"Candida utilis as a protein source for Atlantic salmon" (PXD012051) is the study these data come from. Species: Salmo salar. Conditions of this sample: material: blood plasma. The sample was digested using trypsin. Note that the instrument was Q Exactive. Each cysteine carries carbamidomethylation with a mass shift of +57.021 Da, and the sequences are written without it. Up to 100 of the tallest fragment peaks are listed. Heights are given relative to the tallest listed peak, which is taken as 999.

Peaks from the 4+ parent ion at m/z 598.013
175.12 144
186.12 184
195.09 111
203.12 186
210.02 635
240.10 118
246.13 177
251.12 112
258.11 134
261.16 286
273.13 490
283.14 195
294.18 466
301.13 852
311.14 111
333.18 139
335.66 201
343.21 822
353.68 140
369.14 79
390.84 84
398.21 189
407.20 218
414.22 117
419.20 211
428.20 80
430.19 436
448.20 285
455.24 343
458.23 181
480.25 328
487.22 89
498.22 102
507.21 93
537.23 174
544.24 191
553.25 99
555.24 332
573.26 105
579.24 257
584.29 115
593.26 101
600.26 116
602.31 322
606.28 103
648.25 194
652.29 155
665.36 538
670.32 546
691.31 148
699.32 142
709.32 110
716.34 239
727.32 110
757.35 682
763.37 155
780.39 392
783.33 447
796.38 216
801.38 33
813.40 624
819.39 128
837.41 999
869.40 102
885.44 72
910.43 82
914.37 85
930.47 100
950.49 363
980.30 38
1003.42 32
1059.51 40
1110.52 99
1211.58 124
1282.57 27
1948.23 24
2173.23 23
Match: QEEKGPMMSCTCLGN(+0.98)GKGEFK
Conf.: good
Chemical formula: C97H157N27O35S4
Intensity explained: 32%
Bonds covered: 9 of 20
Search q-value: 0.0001
Observed mass: 2388.023 Da
Assignments:
b2-H2O	240.10
b2	258.11
y2	294.18
y6(2+)	333.18
b3-H2O	369.14
KGPM internal	414.22
y8(2+)	419.20
y4	480.25
b4-NH3	498.22
b5-NH3	555.24
y11(2+)	606.28
b6-NH3	652.29
y6	665.36
y7-NH3	763.37
y7	780.39
b7-NH3	783.33
y8-H2O	819.39
y8	837.41
b8-NH3	914.37
y9	950.49
y10	1110.52
y11	1211.58